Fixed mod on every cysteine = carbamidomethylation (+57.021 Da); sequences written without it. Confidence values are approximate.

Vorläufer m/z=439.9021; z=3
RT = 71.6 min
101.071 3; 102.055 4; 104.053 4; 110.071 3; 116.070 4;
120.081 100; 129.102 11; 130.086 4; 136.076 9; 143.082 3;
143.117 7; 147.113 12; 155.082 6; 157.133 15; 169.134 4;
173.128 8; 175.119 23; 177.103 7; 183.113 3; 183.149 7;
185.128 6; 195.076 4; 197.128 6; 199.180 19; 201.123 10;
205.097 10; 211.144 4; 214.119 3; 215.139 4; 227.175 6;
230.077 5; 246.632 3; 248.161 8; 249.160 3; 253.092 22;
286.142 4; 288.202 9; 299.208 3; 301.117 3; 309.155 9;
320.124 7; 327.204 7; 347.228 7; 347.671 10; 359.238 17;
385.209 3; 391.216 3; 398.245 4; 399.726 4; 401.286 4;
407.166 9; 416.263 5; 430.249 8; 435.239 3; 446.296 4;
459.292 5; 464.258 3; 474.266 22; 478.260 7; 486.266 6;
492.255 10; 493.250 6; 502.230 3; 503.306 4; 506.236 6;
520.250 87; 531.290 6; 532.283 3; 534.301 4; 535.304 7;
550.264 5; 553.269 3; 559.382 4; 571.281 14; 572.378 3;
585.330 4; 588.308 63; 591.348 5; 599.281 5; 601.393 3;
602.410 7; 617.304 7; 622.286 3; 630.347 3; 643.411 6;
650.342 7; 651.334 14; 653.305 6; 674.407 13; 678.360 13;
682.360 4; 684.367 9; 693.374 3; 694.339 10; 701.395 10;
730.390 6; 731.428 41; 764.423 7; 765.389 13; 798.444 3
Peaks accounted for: y1 175.119; y2 288.202; y3 359.238; y4 474.266; y5 588.308; y6 701.395; y7 798.444; y7++ 399.726; b2 253.092; b4 407.166; b5 520.250; b6 617.304; b6++ 309.155; b7 730.390; y5-NH3 571.281; y5-NH3++ 286.142; y6-NH3 684.367; y7-NH3++ 391.216; a5 492.255; imm H 110.071
Proposed sequence: DHPGLPLNDAIR
Match confidence: confident
Mods: none
Precursor error: +0.6 ppm
Intensity explained: 35%
Precursor neutral mass: 1316.684 Da
Order taken from the database: D1-H2, P3-G4
Another precursor seems to contribute: FGDLVVTK (2+), giving y1 147.113; b2 205.097; y2 248.161; b3 320.124; y3 347.228; y4 446.296; y5 559.382; y6 674.407; y7 731.428

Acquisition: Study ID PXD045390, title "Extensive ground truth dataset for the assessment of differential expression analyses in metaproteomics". A ground-truth metaproteomics dataset built to benchmark statistical methods for differential protein abundance. Six microbes were grown in biological quadruplicate under one or two conditions (temperature, light, medium, or closely related strains) and their peptides were mixed at defined ratios into three background matrices (mouse feces, sterile corn root, gnotobiotic mouse feces), giving 13 mixes of different complexity in quadruplicate; pure cultures were also measured. Digest: trypsin. Precursors were fragmented using HCD; instrument: Orbitrap Exploris 480.